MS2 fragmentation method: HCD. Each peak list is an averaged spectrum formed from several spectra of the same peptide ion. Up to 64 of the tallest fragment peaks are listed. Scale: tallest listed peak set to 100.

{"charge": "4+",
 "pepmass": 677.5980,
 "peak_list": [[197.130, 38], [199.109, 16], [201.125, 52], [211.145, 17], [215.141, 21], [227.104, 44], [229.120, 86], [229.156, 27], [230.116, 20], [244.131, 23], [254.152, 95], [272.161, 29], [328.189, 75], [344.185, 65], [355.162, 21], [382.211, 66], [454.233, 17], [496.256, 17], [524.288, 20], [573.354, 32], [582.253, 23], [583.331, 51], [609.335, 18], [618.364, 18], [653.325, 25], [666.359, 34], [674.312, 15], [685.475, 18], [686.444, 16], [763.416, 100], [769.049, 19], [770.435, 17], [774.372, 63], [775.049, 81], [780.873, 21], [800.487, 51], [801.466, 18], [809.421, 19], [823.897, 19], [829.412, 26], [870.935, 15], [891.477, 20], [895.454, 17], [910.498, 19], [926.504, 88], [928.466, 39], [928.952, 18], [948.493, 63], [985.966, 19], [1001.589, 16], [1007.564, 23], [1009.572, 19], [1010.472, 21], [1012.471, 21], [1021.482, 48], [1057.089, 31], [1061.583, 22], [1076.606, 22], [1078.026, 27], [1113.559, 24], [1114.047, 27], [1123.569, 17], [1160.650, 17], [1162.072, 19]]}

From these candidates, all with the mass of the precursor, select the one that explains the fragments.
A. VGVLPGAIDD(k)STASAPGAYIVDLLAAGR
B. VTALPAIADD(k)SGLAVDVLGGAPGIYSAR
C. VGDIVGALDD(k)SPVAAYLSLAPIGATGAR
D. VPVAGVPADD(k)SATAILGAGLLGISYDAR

B, that is, VTALPAIADD(k)SGLAVDVLGGAPGIYSAR.

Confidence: high
Peaks accounted for: 763.416 y7 | 254.152 b3-18 | 328.189 internal DVL | 382.211 y7(2+) | 948.493 y10 | 201.125 b2 | 1021.482 y21(2+) | 928.466 y19(2+) | 666.359 y6 | 272.161 b3 | 1078.026 y22(2+) | 1114.047 y23(2+) 13C | 1113.559 y23(2+) | 1061.583 y11 | 1012.471 y21-18(2+) | 891.477 y9 | 985.966 y20(2+) | 1162.072 y24(2+) | 609.335 y5 | 496.256 y4 | 1160.650 y12